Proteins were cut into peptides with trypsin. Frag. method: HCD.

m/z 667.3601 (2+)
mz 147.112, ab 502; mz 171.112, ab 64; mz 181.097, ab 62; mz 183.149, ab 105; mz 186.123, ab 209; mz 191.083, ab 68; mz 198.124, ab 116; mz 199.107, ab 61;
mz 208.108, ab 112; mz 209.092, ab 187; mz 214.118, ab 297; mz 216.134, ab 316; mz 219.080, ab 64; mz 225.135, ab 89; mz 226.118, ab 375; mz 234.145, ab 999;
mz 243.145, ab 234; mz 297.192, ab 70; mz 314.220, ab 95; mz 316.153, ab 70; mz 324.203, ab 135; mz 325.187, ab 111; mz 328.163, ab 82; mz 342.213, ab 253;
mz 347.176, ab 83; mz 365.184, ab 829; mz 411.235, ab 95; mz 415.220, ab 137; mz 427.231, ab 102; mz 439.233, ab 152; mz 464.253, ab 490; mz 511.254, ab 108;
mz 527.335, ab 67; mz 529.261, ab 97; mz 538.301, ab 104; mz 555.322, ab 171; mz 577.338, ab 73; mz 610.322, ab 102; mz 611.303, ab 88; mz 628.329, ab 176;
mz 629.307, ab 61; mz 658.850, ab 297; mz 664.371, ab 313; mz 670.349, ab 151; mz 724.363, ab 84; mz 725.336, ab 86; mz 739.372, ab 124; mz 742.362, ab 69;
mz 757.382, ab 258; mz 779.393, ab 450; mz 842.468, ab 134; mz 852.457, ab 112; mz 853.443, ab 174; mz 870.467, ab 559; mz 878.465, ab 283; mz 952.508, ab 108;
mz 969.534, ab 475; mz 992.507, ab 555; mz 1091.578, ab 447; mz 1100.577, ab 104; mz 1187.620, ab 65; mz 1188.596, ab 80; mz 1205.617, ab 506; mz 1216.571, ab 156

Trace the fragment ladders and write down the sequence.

Charge 2+ and m/z 667.3601 put the neutral mass of the precursor at 1332.706 Da.

Start at 19.018 (water plus a proton) and follow the y series from the C-terminus:
y1 147.112: +128.094 = K
y2 234.145: +87.033 = S
y3 365.184: +131.039 = M
y4 464.253: +99.069 = V
y5 577.338: +113.085 = L/I
y6 664.371: +87.033 = S
y7 779.393: +115.022 = D
y8 878.465: +99.072 = V
y9 992.507: +114.042 = N
y10 1091.578: +99.071 = V
y11 1205.617: +114.039 = N
Whole peptide (MH+) minus the last y ion: 128.10 = K

Take a proton (1.007) as the start and read the b series from the N-terminus:
b2 243.145: +242.138 = a gap (could be E + L/I, or K + N, in either order)
b3 342.213: +99.068 = V
b5 555.322: +213.109 = a gap (could be G + R, or N + V, in either order)
b6 670.349: +115.027 = D
b7 757.382: +87.033 = S
b8 870.467: +113.085 = L/I
b9 969.534: +99.067 = V
b10 1100.577: +131.043 = M
Taking water and the last b ion from MH+ leaves 215.13 = a gap (could be K + S, in either order)

The peptide in the match is KNVNVDSIVMSK, at 1332.707 Da by calculation. The mass differences alone cannot distinguish L from I.

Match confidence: 99%
Peak annotations: 147.11 (y1); 186.12 (internal NV-CO); 191.08 (internal MS-CO); 214.12 (internal NV); 216.13 (y2-H2O); 219.08 (internal MS); 225.14 (b2-H2O); 226.12 (b2-NH3); 234.15 (y2); 243.15 (b2); 314.22 (a3); 316.15 (internal DSI); 324.20 (b3-H2O); 325.19 (b3-NH3); 328.16 (internal NVN); 342.21 (b3); 347.18 (y3-H2O); 365.18 (y3); 415.22 (internal VDSI); 427.23 (internal NVNV); 439.23 (b4-NH3); 464.25 (y4); 538.30 (b5-NH3); 555.32 (b5); 577.34 (y5); 658.85 (precursor-NH3++); 664.37 (y6); 670.35 (b6); 739.37 (b7-H2O); 757.38 (b7); 779.39 (y7); 842.47 (a8); 852.46 (b8-H2O); 853.44 (b8-NH3); 870.47 (b8); 878.47 (y8); 952.51 (b9-NH3); 969.53 (b9); 992.51 (y9); 1091.58 (y10); 1100.58 (b10); 1188.60 (y11-NH3); 1205.62 (y11)